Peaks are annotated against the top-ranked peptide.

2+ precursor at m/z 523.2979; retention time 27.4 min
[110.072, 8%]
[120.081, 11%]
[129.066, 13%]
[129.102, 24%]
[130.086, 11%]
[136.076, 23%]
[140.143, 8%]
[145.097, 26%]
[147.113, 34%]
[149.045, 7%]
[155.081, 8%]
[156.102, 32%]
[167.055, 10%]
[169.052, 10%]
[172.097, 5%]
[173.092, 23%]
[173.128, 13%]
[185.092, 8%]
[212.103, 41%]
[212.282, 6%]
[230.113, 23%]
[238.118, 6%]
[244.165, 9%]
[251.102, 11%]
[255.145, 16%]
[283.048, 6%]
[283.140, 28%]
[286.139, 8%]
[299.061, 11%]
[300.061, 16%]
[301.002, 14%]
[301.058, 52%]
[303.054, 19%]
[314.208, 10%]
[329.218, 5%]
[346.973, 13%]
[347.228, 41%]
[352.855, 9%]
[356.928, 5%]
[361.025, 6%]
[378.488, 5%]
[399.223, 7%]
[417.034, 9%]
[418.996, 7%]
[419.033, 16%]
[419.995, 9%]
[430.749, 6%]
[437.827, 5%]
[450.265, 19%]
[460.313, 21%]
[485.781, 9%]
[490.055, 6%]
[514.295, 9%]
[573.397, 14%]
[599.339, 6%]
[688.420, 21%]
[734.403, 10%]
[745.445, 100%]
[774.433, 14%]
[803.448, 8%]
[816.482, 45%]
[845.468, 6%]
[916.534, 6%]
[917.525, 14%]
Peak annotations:
147.113: y1 +K
347.228: y2 +K[Lactyl]
460.313: y3 +I
573.397: y4 +I
688.420: y5 +D
745.445: y6 +G
816.482: y7 +A
917.525: y8 +T
129.066: b2 +GA
230.113: b3 +T
129.102: y1-H2O
130.086: y1-NH3
329.218: y2-H2O
450.265: y8-H2O++
485.781: y9-H2O++
212.103: b3-H2O
283.140: b4-H2O
514.295: precursor-H2O++
145.097: AT-CO internal
155.081: AT-H2O internal
173.092: AT internal
286.139: GDI internal
314.208: IK[Lactyl] internal
399.223: GDII internal
Likeliest peptide: GATAGDIIK[Lactyl]K
Probability: 0.90
Lower-ranked matches: -
PTMs: lactylation on K9; Formula: C45H80N12O16; Theoretical neutral mass: 1044.5815 Da; Error: -0.3 ppm; Explained intensity: 55%; Backbone bonds with an ion: 8 of 9; Source protein: Phosphate carrier protein, mitochondrial (LOC113211872, A0A6J1SZC1); Protein positions: 290-299; Precursor neutral mass: 1044.581 Da; Residues the ladder does not order: G1-A2

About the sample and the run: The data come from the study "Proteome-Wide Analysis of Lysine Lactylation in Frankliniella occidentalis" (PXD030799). Organism of origin: Frankliniella sp. BIOUG14947-G11. Recorded for this sample: material: whole insect; extract: anti-lactyllysine immunoaffinity enrichment. Digested with trypsin. Instrument used: Q Exactive HF. Fragmentation used: HCD.